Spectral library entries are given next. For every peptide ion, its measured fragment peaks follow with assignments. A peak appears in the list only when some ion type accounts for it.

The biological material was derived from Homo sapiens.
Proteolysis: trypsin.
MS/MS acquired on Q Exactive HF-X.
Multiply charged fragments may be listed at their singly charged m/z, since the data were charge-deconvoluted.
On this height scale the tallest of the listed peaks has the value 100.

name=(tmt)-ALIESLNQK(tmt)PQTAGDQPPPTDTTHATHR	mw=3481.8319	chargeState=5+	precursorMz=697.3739
m/z	intensità	assegnazione
101.0707	5.2	immonium Q
175.1188	11.0	y1
226.1184	10.3	internal-PQ
230.1698	30.2	cleaved tag
244.0927	4.2	internal-DQ
309.1554	5.2	internal-PQT-H2O
327.1657	7.8	internal-PQT
414.2908	11.4	b2
484.2621	6.6	y4
527.3749	13.2	b3
570.2509	4.4	internal-PQTAGD
600.3665	6.0	internal-NQK(tmt)
621.3204	5.9	y5
656.4178	17.6	b4
725.4388	13.0	b5-H2O
743.4493	24.7	b5
823.4163	7.6	y7
856.5342	4.4	b6
938.4436	4.6	y8
1039.4895	6.0	y9
1136.5433	44.9	y10
1233.5956	100.0	y11
1312.6416	4.1	y12-H2O
1330.6484	61.4	y12
1427.8979	17.8	a9
1438.8671	15.3	b9-NH3
1441.6805	9.3	y13-NH3
1455.8927	61.7	b9
1681.0029	5.6	b11
1782.0543	4.2	b12
2025.1351	10.6	b15
2153.1936	4.5	b16
How sure: 0.99

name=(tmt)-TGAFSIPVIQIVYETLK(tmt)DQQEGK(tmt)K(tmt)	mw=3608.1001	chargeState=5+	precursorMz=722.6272
m/z	intensità	assegnazione
120.0807	22.0	immonium F
136.0757	32.7	immonium Y
169.1335	27.9	internal-PV-CO
197.1284	39.6	internal-PV
230.1702	21.2	cleaved tag
242.1498	16.6	internal-IQ
376.2756	40.5	y1
438.2711	16.2	internal-PVIQ
606.3447	17.3	b4
675.3667	39.9	b5-H2O
693.3773	58.3	b5
806.4625	48.7	b6
1175.7152	18.4	y6
1862.1317	18.2	y10
1991.1749	20.2	y11
2154.2378	73.6	y12
2253.3074	100.0	y13
2366.3899	64.4	y14
2477.4268	25.1	y15-NH3
2494.4485	41.4	y15
2607.5339	37.4	y16
2803.6526	15.4	y18
How sure: 0.99